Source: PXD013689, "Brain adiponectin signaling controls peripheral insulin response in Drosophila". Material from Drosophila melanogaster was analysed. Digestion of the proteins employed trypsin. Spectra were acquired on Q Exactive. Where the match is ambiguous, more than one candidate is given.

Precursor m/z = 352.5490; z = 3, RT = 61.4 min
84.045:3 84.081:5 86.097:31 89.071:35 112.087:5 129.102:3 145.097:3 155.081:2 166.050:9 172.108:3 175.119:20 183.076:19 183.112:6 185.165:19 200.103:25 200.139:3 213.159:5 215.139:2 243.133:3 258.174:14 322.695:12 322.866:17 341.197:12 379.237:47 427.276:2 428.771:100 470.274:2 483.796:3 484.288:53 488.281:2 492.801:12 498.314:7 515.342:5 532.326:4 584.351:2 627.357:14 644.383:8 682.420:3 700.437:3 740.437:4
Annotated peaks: 175.12 -> y1 | 515.34 -> y4 | 258.17 -> y4(2+) | 644.38 -> y5 | 322.70 -> y5(2+) | 379.24 -> y6(2+) | 428.77 -> y7(2+) | 492.80 -> y8(2+) | 200.10 -> b2 | 427.28 -> y3-NH3 | 498.31 -> y4-NH3 | 627.36 -> y5-NH3 | 740.44 -> y6-NH3 | 483.80 -> y8-H2O(2+) | 484.29 -> y8-NH3(2+) | 183.08 -> b2-NH3 | 172.11 -> a2 | 185.17 -> VI-CO internal | 213.16 -> VI internal | 215.14 -> IE-CO internal | 243.13 -> IE internal | 470.27 -> EALR internal | 84.05 -> imm. E-H2O | 86.10 -> imm. L/I | 112.09 -> imm. R-NH3
Putative peptide: AQVIEALRR - 0.99
Mods: none
Molecular formula: C45H82N16O13
Calculated mass: 1054.6247 Da
Mass error: +0.4 ppm
Intensity explained: 80%
Bonds covered: 6 of 8
Protein's organism: Drosophila melanogaster
Neutral mass: 1054.625 Da